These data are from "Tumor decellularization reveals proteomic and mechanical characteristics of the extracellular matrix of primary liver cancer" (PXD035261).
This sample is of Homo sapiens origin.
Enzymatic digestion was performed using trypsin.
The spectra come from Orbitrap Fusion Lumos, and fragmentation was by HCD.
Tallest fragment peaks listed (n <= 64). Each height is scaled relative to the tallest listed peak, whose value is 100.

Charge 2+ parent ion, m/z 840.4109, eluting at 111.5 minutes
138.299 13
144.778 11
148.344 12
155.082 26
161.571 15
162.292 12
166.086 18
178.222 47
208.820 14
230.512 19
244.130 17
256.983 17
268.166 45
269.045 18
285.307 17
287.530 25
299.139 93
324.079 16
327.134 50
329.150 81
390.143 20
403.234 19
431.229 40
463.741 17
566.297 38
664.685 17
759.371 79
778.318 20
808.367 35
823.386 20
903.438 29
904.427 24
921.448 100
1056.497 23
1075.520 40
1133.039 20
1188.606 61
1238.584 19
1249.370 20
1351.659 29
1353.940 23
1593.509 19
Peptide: TGIFTC(+57.02)QIPGIYYF [90%]
Modifications: carbamidomethylation on C6
Theoretical neutral mass: 1678.8065 Da
Protein: Collagen alpha-1(X) chain (COL10A1, Q03692)
Protein positions: 586-599
Cleavage: one end was not made by the enzyme
Peak labels: {"y1": 166.086, "y2": 329.150, "y6": 759.371, "b7": 808.367, "b8": 921.448, "b10": 1075.520, "b11": 1188.606, "b12": 1351.659, "b8-H2O": 903.438, "b8-NH3": 904.427, "int IPG": 268.166, "int TC(+57.02)Q": 390.143, "int PGIY": 431.229}